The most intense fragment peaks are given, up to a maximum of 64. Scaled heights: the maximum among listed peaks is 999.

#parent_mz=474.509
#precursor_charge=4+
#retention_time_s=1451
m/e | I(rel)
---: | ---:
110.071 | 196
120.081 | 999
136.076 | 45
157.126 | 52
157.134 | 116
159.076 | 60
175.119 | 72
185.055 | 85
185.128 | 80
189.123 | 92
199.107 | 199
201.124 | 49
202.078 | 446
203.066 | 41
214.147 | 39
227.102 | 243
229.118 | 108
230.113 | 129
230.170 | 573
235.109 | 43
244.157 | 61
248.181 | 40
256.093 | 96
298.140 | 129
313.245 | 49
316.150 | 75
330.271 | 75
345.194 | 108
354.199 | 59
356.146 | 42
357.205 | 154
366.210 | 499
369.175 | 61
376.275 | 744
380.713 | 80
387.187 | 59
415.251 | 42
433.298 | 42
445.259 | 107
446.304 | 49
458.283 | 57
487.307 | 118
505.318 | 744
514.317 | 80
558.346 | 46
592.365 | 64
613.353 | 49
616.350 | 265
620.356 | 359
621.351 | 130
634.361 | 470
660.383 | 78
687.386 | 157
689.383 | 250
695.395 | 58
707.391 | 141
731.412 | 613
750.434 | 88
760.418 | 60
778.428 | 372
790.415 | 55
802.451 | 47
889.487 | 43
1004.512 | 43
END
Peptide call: K(+229.16)DFSAIDSAPEEK(+229.16)
Match probability: 80%
Close rivals: (+229.16)-KDFSAIDSAPEEK(+229.16), 20%
Positional isomers that this scan does not fully resolve.
Assignments, assuming the first: 120.081 (Imm-F) | 157.134 (AI-CO internal) | 159.076 (SA internal) | 185.055 (DS-H2O internal) | 185.128 (AI internal) | 199.107 (PE-CO internal) | 201.124 (ID-CO internal) | 203.066 (DS internal) | 227.102 (PE internal) | 229.118 (ID internal) | 230.170 (tag ion) | 235.109 (FS internal) | 244.157 (y2-H2O 2+) | 298.140 (APE internal) | 316.150 (IDS internal) | 330.271 (a1) | 345.194 (b4-H2O 2+) | 354.199 (b4 2+) | 356.146 (PEE internal) | 357.205 (y4-H2O 2+) | 366.210 (y4 2+) | 376.275 (y1) | 380.713 (b5-H2O 2+) | 387.187 (SAID internal) | 487.307 (y2-H2O) | 505.318 (y2) | 592.365 (a3) | 616.350 (y3-H2O) | 620.356 (b3) | 634.361 (y3) | 689.383 (b4-H2O) | 707.391 (b4) | 731.412 (y4) | 750.434 (a5) | 760.418 (b5-H2O) | 778.428 (b5) | 802.451 (y5) | 889.487 (y6) | 1004.512 (y7)

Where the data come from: Sample origin: Chryseobacterium sp. P567. Conditions of this sample: strain: WX1; material: cells; time: 24 h; medium: doxycycline degradation medium. The proteins had been digested by trypsin. Precursors were fragmented using HCD; instrument: Orbitrap Exploris 480.